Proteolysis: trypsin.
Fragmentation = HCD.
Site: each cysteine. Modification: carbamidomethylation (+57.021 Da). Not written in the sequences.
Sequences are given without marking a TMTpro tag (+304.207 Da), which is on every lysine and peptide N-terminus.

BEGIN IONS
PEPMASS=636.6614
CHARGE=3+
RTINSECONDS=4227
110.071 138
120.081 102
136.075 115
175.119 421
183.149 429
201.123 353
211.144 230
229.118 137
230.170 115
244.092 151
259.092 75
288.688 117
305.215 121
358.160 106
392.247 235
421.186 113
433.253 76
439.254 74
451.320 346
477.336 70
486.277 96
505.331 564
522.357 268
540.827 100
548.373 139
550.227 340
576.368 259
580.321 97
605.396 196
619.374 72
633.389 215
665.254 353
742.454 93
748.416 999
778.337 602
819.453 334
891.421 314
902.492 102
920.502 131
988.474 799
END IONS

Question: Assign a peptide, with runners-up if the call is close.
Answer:
1) SIAGDATPLLDEMDR (confidence 99%)

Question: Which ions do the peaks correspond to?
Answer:
ion	m/z
y1	175.119
PL-CO internal	183.149
LD-CO internal	201.123
PL internal	211.144
LD internal	229.118
AGD internal	244.092
tag ion	305.215
LDE internal	358.160
b1	392.247
y3	421.186
PLLD internal	439.254
a2	477.336
b2	505.331
a3	548.373
y4	550.227
b3	576.368
a4	605.396
b4	633.389
y5	665.254
b5	748.416
y6	778.337
b6	819.453
y7	891.421
b7-H2O	902.492
b7	920.502
y8	988.474

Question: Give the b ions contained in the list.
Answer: b1, b2, b3, b4, b5, b6 and b7.

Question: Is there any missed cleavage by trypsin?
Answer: No site was missed.

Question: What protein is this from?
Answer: Transcription elongation factor SPT6 (SUPT6H, Q7KZ85), residues 1712 to 1726.

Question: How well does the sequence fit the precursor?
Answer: m/z calculated: 636.6616. Resulting error: -0.4 ppm.